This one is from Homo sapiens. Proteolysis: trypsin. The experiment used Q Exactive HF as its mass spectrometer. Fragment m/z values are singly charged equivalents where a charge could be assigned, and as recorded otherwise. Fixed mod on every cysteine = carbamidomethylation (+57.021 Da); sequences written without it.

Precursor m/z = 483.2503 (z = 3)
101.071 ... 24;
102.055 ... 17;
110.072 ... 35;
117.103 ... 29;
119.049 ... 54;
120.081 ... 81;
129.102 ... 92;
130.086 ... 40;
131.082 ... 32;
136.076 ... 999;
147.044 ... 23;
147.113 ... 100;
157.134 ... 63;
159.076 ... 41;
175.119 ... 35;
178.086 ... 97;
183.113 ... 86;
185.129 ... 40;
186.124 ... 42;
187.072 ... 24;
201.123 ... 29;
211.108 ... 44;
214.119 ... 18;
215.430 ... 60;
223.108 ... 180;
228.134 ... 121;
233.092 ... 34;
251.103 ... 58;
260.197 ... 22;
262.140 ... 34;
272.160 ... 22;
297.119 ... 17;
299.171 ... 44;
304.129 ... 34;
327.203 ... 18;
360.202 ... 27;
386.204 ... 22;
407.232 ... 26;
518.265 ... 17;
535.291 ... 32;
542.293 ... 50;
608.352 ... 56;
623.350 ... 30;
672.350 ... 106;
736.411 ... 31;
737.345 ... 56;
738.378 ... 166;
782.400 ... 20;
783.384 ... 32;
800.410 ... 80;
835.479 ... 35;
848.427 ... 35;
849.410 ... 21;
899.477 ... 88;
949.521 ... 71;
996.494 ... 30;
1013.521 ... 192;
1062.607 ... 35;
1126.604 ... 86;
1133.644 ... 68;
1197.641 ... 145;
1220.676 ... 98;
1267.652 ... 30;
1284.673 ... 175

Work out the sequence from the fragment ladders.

For the precursor at m/z 483.2503 in charge state 3+, the neutral mass is 1446.729 Da.

With water plus a proton (19.018) as the starting point, the y ladder from the C-terminus reads:
y1 147.113: +128.095 = K
y2 260.197: +113.084 = L/I
y3 407.232: +147.035 = M(+15.99)
y4 535.291: +128.059 = Q
y5 672.350: +137.059 = H
y6 800.410: +128.060 = Q
y7 899.477: +99.067 = V
y8 1013.521: +114.044 = N
y9 1126.604: +113.083 = L/I
y10 1197.641: +71.037 = A
y11 1284.673: +87.032 = S
Delta (MH+ - last y): 163.06 = Y

YSALNVQHQM[Oxidation]LK matches; calculated mass 1446.729 Da. The ladders do not distinguish L from I.

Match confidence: very strong
Peak identities: 136.08 -> imm(Y) | 1013.52 -> y8 | 223.11 -> a2 | 1284.67 -> y11 | 1197.64 -> y10 | 228.13 -> internal LN | 672.35 -> y5 | 147.11 -> y1 | 1220.68 -> y11-CH4SO | 129.10 -> y1-H2O | 899.48 -> y7 | 1126.60 -> y9 | 800.41 -> y6 | 949.52 -> y8-CH4SO | 1133.64 -> y10-CH4SO | 157.13 -> internal AL-CO | 251.10 -> b2 | 608.35 -> y5-CH4SO | 299.17 -> internal ALN | 186.12 -> internal NV-CO | 159.08 -> internal SA | 130.09 -> y1-NH3 | 185.13 -> internal AL | 835.48 -> y7-CH4SO | 1062.61 -> y9-CH4SO | 110.07 -> imm(H) | 304.13 -> b3-H2O | 233.09 -> b2-H2O | 131.08 -> internal SA-CO | 535.29 -> y4 | 783.38 -> y6-NH3 | 736.41 -> y6-CH4SO | 996.49 -> y8-NH3 | 1267.65 -> y11-NH3 | 407.23 -> y3 | 101.07 -> imm(Q) | 386.20 -> internal SALN | 272.16 -> internal SAL | 260.20 -> y2 | 214.12 -> internal NV | 327.20 -> internal LNV | 518.27 -> y4-NH3